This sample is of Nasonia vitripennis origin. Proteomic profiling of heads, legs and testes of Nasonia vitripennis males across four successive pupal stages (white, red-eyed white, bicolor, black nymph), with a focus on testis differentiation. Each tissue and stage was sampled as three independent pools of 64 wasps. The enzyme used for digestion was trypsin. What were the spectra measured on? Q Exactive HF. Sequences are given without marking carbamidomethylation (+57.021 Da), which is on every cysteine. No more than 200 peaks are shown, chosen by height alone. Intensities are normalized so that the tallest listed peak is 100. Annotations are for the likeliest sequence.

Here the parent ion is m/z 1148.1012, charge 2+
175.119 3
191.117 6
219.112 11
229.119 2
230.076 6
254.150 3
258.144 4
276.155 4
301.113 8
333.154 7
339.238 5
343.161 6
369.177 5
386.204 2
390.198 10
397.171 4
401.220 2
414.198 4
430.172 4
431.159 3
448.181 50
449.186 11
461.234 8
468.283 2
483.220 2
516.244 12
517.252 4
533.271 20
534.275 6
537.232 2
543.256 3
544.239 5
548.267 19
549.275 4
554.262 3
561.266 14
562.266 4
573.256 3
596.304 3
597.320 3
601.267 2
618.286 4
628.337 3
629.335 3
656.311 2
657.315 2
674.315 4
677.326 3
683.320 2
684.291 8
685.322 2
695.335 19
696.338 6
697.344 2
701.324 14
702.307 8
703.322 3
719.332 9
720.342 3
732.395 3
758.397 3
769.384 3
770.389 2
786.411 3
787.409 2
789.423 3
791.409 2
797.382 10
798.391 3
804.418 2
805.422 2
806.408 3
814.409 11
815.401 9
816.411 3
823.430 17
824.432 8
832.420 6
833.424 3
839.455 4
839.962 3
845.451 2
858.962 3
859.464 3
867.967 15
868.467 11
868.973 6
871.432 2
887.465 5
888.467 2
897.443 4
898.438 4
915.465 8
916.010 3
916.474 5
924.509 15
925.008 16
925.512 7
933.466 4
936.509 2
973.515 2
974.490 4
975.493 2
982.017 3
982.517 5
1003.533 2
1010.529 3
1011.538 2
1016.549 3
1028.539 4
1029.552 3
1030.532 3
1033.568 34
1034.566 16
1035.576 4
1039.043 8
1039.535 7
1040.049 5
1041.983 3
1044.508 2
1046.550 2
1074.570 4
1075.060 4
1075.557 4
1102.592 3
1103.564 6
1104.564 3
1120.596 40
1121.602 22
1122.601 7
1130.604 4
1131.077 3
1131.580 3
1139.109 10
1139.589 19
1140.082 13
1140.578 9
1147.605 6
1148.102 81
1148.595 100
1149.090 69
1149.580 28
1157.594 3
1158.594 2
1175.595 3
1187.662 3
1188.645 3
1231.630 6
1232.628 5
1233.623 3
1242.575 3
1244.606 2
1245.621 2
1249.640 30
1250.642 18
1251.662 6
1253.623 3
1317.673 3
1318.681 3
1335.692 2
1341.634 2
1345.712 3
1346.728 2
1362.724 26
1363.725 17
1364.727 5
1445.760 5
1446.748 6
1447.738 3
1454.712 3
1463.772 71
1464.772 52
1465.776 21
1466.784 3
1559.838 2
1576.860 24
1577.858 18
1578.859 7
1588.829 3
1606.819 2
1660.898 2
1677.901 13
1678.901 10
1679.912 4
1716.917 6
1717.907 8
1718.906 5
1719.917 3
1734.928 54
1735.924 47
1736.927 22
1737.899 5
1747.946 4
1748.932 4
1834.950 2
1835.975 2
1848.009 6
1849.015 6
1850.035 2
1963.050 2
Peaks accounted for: 1148.595: p^2+ isotope, 1148.102: p^2+, 1463.772: y13, 1149.090: p^2+ 2nd isotope, 1734.928: y16, 1464.772: y13 isotope, 448.181: b4, 1735.924: y16 isotope, 1120.596: y10, 1033.568: y9, 1249.640: y11, 1362.724: y12, 1576.860: y14, 1121.602: y10 isotope, 1736.927: y16 2nd isotope, 1465.776: y13 2nd isotope, 533.271: a5, 548.267: y5, 695.335: y6, 1139.589: p-NH3^2+, 1577.858: y14 isotope, 1250.642: y11 isotope, 823.430: y7, 1363.725: y12 isotope, 1034.566: y9 isotope, 925.008: y17^2+ isotope, 867.967: y16^2+, 924.509: y17^2+, 561.266: b5, 701.324: b7-H2O, 1140.082: p-NH3^2+ isotope, 1677.901: y15, 814.409: b8-H2O, 868.467: y16^2+ isotope, 219.112: b2, 449.186: b4 isotope, 1678.901: y15 isotope, 390.198: y3, 1140.578: p-NH3^2+ 2nd isotope, 719.332: b7, 1717.907: y16-NH3, 702.307: b7-NH3, 824.432: y7 isotope, 915.465: b9-H2O, 1039.043: y19^2+, 461.234: y4, 301.113: AND internal, 1039.535: y19^2+ isotope, 333.154: b3, 925.512: y17^2+ 2nd isotope, 1578.859: y14 2nd isotope, 1122.601: y10 2nd isotope, 696.338: y6 isotope, 1446.748: y13-NH3, 1716.917: y16-H2O, 343.161: NDI internal, 832.420: b8, 534.275: a5 isotope, 1147.605: a11, 1103.564: y10-NH3, 1231.630: y11-H2O, 1848.009: y17, 230.076: ND internal, 868.973: y16^2+ 2nd isotope, 1849.015: y17 isotope, 191.117: a2, 916.474: b9-H2O isotope, 544.239: b5-NH3, 1445.760: y13-H2O, 1718.906: y16-NH3 isotope, 1364.727: y12 2nd isotope, 1232.628: y11-H2O isotope, 339.238: PIK internal, 982.517: y18^2+ isotope, 414.198: ANDI internal, 562.266: b5 isotope, 276.155: y2, 1074.570: y20^2+, 1679.912: y15 2nd isotope, 1035.576: y9 2nd isotope, 430.172: b4-H2O, 839.455: y15^2+, 933.466: b9, 618.286: b6, 1028.539: b10-H2O, 549.275: y5 isotope, 258.144: y2-H2O, 1016.549: y9-NH3, 982.017: y18^2+, 1030.532: y19-NH3^2+, 677.326: y6-H2O, 1175.595: b11, 859.464: y16-H2O^2+ isotope, 431.159: b4-NH3, 1102.592: y10-H2O, 833.424: b8 isotope, 806.408: y7-NH3, 1104.564: y10-NH3 isotope, 839.962: y15^2+ isotope, 1466.784: y13 3rd isotope, 1010.529: b19^2+, 1233.623: y11-H2O 2nd isotope, 732.395: y13^2+, 543.256: b5-H2O, 1719.917: y16-NH3 2nd isotope, 858.962: y16-H2O^2+, 229.119: DI internal, 1244.606: b12-H2O, 601.267: b6-NH3, 973.515: y18-NH3^2+, 1559.838: y14-NH3, 1834.950: b17, 1963.050: y18, 1046.550: b10, 697.344: y6 2nd isotope, 936.509: y8
Putative peptide: FANDIGTITLESPIKFSANEK - 99%
Error: +3.7 ppm
Share of listed intensity explained: 82%
Bond coverage: 19 of 20
Protein match: Peptidase S1 domain-containing protein (100114610, A0A7M7IQW6)
Position in protein: 119-139
Taxon: Nasonia vitripennis
Observed mass: 2294.188 Da
Order taken from the database: E20-K21